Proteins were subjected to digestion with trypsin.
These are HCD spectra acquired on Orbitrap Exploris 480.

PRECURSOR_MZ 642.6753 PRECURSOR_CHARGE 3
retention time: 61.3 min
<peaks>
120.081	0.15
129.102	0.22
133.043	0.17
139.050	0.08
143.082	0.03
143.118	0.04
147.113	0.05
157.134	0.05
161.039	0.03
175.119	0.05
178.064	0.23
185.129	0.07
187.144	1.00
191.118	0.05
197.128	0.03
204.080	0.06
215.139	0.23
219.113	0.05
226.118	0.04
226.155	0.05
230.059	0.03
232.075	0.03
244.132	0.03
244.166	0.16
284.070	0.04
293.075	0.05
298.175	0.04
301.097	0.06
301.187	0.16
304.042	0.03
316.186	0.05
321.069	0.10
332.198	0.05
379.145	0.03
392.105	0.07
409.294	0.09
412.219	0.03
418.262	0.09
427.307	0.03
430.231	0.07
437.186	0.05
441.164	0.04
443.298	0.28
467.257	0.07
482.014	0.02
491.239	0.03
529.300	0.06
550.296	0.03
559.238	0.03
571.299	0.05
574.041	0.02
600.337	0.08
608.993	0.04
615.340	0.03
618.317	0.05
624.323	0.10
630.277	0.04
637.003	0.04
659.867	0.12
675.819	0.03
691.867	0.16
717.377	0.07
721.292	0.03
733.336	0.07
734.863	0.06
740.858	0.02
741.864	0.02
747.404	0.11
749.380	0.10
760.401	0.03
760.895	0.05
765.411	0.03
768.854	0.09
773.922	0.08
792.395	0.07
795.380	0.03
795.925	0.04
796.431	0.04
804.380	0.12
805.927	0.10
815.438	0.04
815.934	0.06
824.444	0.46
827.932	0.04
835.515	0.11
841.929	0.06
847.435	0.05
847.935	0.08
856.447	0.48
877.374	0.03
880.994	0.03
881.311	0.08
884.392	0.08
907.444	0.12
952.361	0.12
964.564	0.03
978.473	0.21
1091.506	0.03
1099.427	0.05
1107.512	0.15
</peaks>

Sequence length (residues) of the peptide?
A total of 17 residues.

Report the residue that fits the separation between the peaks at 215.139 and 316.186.
The separation is 101.047, consistent with threonine (T) at residue mass 101.048.

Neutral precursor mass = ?
1925.004 Da, calculated as (m/z − 1.00728) × 3.

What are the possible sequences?
TLTIDM[Oxidation]RDEPGARPIPK
Probability correct: 99%
Competing matches: none close

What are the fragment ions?
147.113 y1, 244.166 y2, 835.515 y8, 418.262 y8(2+), 964.564 y9, 691.867 y12(2+), 749.380 y13(2+), 805.927 y14(2+), 856.447 y15(2+), 571.299 y15(3+), 608.993 y16(3+), 215.139 b2, 316.186 b3, 847.435 b7, 1091.506 b9, 841.929 b15(2+), 129.102 y1-H2O, 226.155 y2-H2O, 659.867 y12-CH4SO(2+), 717.377 y13-CH4SO(2+), 740.858 y13-NH3(2+), 773.922 y14-CH4SO(2+), 824.444 y15-CH4SO(2+), 847.935 y15-NH3(2+), 197.128 b2-H2O, 298.175 b3-H2O, 187.144 a2, 637.003 p-NH3(3+), 226.118 internal PGA